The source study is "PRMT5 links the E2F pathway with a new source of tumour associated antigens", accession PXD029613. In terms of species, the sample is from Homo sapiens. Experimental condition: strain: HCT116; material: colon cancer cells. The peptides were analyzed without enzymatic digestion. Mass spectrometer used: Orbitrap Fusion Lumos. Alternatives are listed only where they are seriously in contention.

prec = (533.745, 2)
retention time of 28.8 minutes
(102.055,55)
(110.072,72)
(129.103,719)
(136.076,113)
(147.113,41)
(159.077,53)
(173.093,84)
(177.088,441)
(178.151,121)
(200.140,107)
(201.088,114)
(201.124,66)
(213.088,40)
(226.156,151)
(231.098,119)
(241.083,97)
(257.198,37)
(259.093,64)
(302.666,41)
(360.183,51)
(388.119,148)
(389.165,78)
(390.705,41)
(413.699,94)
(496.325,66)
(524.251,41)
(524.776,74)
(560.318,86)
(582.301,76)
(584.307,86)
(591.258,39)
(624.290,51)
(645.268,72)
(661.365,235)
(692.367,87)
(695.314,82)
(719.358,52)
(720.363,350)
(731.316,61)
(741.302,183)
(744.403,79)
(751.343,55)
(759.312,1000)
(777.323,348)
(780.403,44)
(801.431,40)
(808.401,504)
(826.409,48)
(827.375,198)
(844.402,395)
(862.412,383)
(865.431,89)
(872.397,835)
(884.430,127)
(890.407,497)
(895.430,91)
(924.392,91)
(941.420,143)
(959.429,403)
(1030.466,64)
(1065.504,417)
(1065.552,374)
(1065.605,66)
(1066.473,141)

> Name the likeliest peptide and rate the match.
1) EEM(+15.99)TRNISA 0.99

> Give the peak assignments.
102.055 → a1+
159.077 → y2-H2O+
177.088 → y2+
201.124 → internal-IS
231.098 → a2+
241.083 → b2-H2O+
259.093 → b2+
388.119 → b3-H2O+
389.165 → b6++
560.318 → y5+
645.268 → b5-H2O+
661.365 → y6+
744.403 → y7-CH4SO+
759.312 → b6-H2O+
777.323 → b6+
808.401 → y7+
826.409 → b7-CH4SO+
862.412 → a7+
872.397 → b7-H2O+
890.407 → b7+
959.429 → b8-H2O+

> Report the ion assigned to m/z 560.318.
m/z 560.318, ion y5+, the last 5 residues (RNISA), charge 1+.

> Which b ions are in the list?
b2, b6 and b7.

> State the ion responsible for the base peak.
The peak at m/z 759.312 belongs to b6-H2O+, i.e. the first 6 residues (EEMTRN), charge 1+ after loss of water.

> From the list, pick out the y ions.
y2, y5, y6 and y7.